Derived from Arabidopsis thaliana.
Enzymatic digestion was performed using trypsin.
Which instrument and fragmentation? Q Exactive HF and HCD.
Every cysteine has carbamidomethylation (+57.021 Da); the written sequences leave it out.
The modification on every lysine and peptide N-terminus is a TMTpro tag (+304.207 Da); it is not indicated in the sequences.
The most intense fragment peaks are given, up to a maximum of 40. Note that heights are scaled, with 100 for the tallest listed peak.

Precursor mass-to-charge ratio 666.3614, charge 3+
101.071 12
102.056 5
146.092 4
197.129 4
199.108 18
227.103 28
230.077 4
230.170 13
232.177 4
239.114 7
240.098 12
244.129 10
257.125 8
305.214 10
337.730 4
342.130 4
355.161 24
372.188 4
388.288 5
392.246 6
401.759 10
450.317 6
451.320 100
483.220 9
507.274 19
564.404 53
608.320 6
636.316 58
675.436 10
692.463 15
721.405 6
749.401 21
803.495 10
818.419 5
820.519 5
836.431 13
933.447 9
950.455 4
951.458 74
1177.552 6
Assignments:
y1 451.32
y2 564.40
y3 692.46
y4 820.52
b1 392.25
b2 507.27
b3 636.32
b4 749.40
b5 836.43
b6 951.46
b8 1177.55
y3-NH3 675.44
y4-NH3 803.50
b5-H2O 818.42
b6-H2O 933.45
a3 608.32
a4 721.41
PE-CO internal 199.11
PE internal 227.10
QQ internal 257.13
DPE internal 342.13
PEQ internal 355.16
PEQQ internal 483.22
immonium Q 101.07
immonium E 102.06
cleaved tag 305.21
Sequences that fit:
  SDEISDPEQQIK, 99%
Modified residues: only the fixed ones
Elemental formula: C73[13C]14H143N17[15N]4O31
Calculated monoisotopic mass: 1996.0610 Da
Intensity explained: 85%
Backbone bonds with an ion: 10 of 11
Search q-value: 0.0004
Observed mass: 1996.062 Da